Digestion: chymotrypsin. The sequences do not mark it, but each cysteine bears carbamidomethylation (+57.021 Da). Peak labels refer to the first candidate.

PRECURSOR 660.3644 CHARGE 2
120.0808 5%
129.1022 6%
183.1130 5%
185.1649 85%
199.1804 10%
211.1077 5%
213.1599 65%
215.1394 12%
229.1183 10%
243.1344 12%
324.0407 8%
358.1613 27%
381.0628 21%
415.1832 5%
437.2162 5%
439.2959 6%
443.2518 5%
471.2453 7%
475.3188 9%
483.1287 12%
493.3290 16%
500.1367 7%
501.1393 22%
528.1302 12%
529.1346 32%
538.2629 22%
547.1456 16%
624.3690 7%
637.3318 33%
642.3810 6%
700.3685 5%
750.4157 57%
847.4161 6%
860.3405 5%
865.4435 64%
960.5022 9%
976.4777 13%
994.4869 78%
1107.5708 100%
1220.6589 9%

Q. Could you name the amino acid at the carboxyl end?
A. Phenylalanine, F.

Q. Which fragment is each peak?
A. 120.08: immonium F | 185.16: a2+ | 213.16: b2+ | 215.14: internal IE-CO | 229.12: internal DI | 243.13: internal IE | 358.16: internal IED | 437.22: y3+ | 471.25: internal IIED | 538.26: y4+ | 637.33: y5+ | 750.42: y6+ | 865.44: y7+ | 976.48: y8-H2O+ | 994.49: y8+ | 1107.57: y9+ | 1220.66: y10+

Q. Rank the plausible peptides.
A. VIIEDIVTRDF - 99%

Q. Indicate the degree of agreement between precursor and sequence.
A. The calculated m/z equals 660.3639; accordingly, the error equals +0.7 ppm.

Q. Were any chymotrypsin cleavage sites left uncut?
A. No missed sites.

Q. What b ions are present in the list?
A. b2.